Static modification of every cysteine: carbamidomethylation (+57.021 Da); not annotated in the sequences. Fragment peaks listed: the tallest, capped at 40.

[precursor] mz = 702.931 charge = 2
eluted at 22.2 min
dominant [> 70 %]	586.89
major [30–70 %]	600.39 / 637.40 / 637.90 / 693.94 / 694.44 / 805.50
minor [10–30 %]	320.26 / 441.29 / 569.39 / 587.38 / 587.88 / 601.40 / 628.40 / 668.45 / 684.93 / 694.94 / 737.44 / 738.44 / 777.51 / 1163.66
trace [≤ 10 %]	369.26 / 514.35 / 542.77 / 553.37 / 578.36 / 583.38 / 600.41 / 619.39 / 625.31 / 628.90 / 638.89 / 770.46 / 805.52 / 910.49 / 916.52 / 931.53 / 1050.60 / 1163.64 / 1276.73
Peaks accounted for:
m/z 600.39: y6
m/z 737.44: y7 +H
m/z 369.26: y7 2+
m/z 1050.60: y10 +DVV
m/z 1163.66: y11 +L
m/z 1276.73: y12 +L
m/z 569.39: b5
m/z 668.45: b6 +V
m/z 805.50: b7 +H
m/z 586.89: b11 2+
m/z 637.40: b12 2+ +T
m/z 583.38: y6-NH3
m/z 777.51: a7
m/z 693.94: prec-H2O 2+
Suggested sequence: KLLDVVHPAAKTL (almost certain)
Calculated monoisotopic mass: 1403.8500 Da
Cleavages seen: 8 of 12
Organism: Homo sapiens
Observed mass: 1403.847 Da
Residues whose order the peaks leave open: D4-V5, P8-K11

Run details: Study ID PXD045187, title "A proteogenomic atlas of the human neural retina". The specimen is from Homo sapiens. The sample: material: neural retina; clinical group: healthy (no visual impairment). Enzymatic digestion was performed using chymotrypsin. What were the spectra measured on? timsTOF Pro 2. Expect fragment mass errors of up to 0.5 m/z.